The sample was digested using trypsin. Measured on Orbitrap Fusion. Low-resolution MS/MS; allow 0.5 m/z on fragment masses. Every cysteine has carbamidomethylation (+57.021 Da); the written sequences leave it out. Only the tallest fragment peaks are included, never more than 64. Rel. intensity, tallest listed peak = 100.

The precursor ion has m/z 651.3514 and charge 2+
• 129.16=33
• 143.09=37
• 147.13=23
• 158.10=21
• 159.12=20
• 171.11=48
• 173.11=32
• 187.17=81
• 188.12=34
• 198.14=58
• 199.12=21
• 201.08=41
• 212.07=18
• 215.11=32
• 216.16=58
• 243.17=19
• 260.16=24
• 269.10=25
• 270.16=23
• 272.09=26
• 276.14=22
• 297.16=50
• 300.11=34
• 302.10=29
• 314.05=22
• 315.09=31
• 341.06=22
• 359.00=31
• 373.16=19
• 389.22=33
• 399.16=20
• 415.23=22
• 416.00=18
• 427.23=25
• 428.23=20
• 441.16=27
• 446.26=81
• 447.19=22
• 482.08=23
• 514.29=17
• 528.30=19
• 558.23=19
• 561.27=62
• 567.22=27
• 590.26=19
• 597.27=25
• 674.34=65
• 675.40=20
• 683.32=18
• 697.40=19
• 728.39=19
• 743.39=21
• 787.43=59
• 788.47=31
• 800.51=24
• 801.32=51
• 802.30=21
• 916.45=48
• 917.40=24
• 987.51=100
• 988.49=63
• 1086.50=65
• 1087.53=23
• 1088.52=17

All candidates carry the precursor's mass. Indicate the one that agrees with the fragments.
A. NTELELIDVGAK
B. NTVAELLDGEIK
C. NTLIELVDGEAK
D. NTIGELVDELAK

B, i.e. NTVAELLDGEIK. Matches (b and y ions) = 4 for A, 12 for B, 3 for C and 6 for D.

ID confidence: high, 99%
Explained peaks:
m/z 987.51: y9
m/z 446.26: y4
m/z 1086.50: y10
m/z 674.34: y6
m/z 988.49: y9 isotope
m/z 561.27: y5
m/z 787.43: y7
m/z 216.16: b2
m/z 198.14: b2-H2O
m/z 297.16: b3-H2O
m/z 916.45: y8
m/z 129.16: y1-H2O
m/z 389.22: y3
m/z 788.47: y7 isotope
m/z 315.09: b3
m/z 260.16: y2
m/z 917.40: y8 isotope
m/z 147.13: y1
m/z 1087.53: y10 isotope
m/z 447.19: y4 isotope
m/z 675.40: y6 isotope
m/z 243.17: y2-NH3